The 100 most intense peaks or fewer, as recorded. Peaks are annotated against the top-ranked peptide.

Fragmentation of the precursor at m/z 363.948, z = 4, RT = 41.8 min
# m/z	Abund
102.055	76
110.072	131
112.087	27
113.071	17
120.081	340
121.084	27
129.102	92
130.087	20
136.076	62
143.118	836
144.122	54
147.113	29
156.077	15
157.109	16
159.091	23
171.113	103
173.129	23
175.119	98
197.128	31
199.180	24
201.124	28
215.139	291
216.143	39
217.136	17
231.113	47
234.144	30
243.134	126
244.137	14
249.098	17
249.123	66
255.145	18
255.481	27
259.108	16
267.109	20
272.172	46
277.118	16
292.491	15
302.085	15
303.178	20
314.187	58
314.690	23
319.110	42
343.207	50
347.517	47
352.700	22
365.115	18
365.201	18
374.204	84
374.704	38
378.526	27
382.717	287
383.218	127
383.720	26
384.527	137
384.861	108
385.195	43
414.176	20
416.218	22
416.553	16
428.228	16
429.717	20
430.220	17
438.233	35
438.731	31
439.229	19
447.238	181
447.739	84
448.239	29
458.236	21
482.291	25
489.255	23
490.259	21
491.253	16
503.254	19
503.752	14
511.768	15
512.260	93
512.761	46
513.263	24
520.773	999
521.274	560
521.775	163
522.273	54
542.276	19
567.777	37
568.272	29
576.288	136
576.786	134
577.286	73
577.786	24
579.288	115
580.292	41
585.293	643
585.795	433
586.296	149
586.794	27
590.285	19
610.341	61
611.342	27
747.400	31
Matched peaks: 175.12 y1 | 272.17 y2 | 343.21 y3 | 314.19 y5++ | 382.72 y6++ | 255.48 y6+++ | 447.24 y7++ | 520.77 y8++ | 347.52 y8+++ | 585.29 y9++ | 428.23 y10+++ | 171.11 b2 | 157.11 y1-H2O | 255.15 y2-NH3 | 610.34 y5-NH3 | 747.40 y6-NH3 | 374.20 y6-NH3++ | 438.23 y7-H2O++ | 511.77 y8-H2O++ | 512.26 y8-NH3++ | 576.29 y9-H2O++ | 143.12 a2 | 215.14 internal-LE-CO | 243.13 internal-LE | 249.10 internal-EH-H2O | 249.12 internal-EF-CO | 259.11 internal-EF-H2O | 267.11 internal-EH | 277.12 internal-EF | 414.18 internal-FEH | 102.06 imm E | 110.07 imm H | 112.09 imm R-NH3 | 120.08 imm F | 121.08 imm F M+1 | 144.12 a2 M+1 | 216.14 internal-LE-CO M+1 | 244.14 internal-LE M+1 | 314.69 y5++ M+1 | 374.70 y6-NH3++ M+1 | 383.22 y6++ M+1 | 383.72 y6++ M+2 | 438.73 y7-H2O++ M+1 | 447.74 y7++ M+1 | 448.24 y7++ M+2 | 512.76 y8-NH3++ M+1 | 513.26 y8-NH3++ M+2 | 521.27 y8++ M+1 | 521.78 y8++ M+2 | 522.27 y8++ M+3 | 576.79 y9-H2O++ M+1 | 577.29 y9-H2O++ M+2 | 577.79 y9-H2O++ M+3 | 585.80 y9++ M+1 | 586.30 y9++ M+2 | 586.79 y9++ M+3 | 611.34 y5-NH3 M+1
Leading candidate: GLLEFEHQRAPR - 0.99
Calculated monoisotopic mass: 1451.7633 Da; Share of listed intensity explained: 84%; Cleavages seen: 9 of 11; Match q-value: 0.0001; Species: Homo sapiens

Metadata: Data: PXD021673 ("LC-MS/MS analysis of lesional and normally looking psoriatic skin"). Sample: Homo sapiens. The sample: material: healthy skin; clinical group: healthy volunteer. Digest: trypsin. Acquisition details: instrument Q Exactive, fragmentation HCD.